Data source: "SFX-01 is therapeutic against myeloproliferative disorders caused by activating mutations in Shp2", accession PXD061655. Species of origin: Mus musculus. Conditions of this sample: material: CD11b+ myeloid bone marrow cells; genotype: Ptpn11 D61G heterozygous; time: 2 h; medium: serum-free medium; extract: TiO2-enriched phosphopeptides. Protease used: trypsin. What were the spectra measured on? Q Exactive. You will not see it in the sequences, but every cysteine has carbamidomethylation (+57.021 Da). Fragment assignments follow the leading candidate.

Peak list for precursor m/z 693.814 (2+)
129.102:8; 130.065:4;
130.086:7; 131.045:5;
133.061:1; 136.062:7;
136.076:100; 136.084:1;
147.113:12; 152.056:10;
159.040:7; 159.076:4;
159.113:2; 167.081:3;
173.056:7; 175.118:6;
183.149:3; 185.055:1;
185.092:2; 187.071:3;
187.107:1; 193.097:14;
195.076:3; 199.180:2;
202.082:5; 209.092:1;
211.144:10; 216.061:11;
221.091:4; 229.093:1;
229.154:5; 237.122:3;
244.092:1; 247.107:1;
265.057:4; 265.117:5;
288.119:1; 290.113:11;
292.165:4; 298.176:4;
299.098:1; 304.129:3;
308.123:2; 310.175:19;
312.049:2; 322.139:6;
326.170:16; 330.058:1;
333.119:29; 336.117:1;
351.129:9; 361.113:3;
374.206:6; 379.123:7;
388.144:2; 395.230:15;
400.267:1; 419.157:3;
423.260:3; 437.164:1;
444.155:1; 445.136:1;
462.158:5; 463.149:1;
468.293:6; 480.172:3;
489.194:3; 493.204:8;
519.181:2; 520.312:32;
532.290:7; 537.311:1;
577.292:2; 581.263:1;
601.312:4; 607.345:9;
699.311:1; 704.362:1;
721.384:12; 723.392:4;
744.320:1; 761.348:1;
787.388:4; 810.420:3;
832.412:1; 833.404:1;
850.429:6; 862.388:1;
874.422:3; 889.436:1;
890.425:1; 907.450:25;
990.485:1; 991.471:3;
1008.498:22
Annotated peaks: {"y1": 147.113, "y2": 310.175, "y3": 423.260, "y4": 520.312, "y5": 607.345, "y6": 721.384, "y7": 850.429, "y8": 907.450, "y9": 1008.498, "b1": 159.040, "b2": 216.061, "b3": 379.123, "b4": 480.172, "y1-H2O": 129.102, "y1-NH3": 130.086, "y2-H2O": 292.165, "y6-NH3": 704.362, "y7-H2O": 832.412, "y7-NH3": 833.404, "y8-H2O": 889.436, "y8-NH3": 890.425, "y9-H2O": 990.485, "y9-NH3": 991.471, "b3-H2O": 361.113, "b4-H2O": 462.158, "b5-H2O": 519.181, "a1": 131.045, "a3": 351.129, "int(TG)": 159.076, "int(SP-H2O)": 167.081, "int(PL-CO)": 183.149, "int(SP)": 185.092, "int(GE)": 187.071, "int(GY-CO)": 193.097, "int(NS)": 202.082, "int(PL)": 211.144, "int(GY)": 221.091, "int(YT-CO)": 237.122, "int(EN)": 244.092, "int(YT-H2O)": 247.107, "int(YT)": 265.117, "int(TGE)": 288.119, "int(SPL)": 298.176, "int(GYT-H2O)": 304.129, "int(GYT)": 322.139, "int(PLY)": 374.206, "int(GENS)": 388.144, "immonium Y": 136.076}
Sequence: (carb)-DGYTGENSPLYK
How sure: 0.90
Other contenders: none in contention
Molecular formula: C60H87N15O23
Calculated mass: 1385.6099 Da
Intensity explained: 68%
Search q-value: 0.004
Measured neutral mass: 1385.613 Da
Stretches of unproven order: none